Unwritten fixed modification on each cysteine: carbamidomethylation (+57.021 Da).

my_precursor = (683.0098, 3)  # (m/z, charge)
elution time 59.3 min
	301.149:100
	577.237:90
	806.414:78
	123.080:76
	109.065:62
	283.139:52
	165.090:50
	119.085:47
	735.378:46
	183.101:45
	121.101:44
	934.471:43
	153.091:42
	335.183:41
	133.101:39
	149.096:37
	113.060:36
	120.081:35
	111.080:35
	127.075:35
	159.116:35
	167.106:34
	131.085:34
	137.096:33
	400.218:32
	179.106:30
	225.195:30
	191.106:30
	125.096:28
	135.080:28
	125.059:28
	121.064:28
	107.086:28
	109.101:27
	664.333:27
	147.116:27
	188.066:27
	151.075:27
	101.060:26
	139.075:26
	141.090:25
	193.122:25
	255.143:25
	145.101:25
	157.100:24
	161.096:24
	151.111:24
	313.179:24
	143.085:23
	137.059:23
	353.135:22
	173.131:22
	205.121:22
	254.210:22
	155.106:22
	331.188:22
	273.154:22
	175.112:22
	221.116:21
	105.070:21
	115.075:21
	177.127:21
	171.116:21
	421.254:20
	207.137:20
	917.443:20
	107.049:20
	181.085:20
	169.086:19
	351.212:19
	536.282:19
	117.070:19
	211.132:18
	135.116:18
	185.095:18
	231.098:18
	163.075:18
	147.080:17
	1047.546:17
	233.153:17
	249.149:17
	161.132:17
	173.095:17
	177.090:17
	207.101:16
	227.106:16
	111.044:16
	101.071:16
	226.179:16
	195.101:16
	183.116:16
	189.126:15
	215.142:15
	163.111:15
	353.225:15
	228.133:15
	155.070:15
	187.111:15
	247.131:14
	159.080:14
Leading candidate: [Carbamyl]-GSLVQASEANLQAAQDFVR
Confidence in the match: probable
Alternative assignments: none in contention
Modified residues: carbamylation on the N-terminus; Elemental formula: C86H139N27O31; Mass error: -2.7 ppm; Bonds covered: 10 of 18; From protein: Inter-alpha-trypsin inhibitor heavy chain H1 (ITIH1, P19827); Protein positions: 342-360; Taxon: Homo sapiens; Observed mass: 2046.008 Da
Assigned peaks:
imm(Q): 101.071
imm(F): 120.081
b2: 188.066
y3²⁺: 211.132
a3: 273.154
b3-H2O: 283.139
b3: 301.149
b4: 400.218
y3: 421.254
y4: 536.282
y5: 664.333
y6: 735.378
y7: 806.414
y8-NH3: 917.443
y8: 934.471
y9: 1047.546

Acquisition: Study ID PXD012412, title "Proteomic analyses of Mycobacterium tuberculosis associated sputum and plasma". The study's record names Mycobacterium tuberculosis and Homo sapiens. Conditions of this sample: material: blood plasma; extract: FASP tryptic digest. Digested with trypsin. Precursors were fragmented using HCD; instrument: Q Exactive.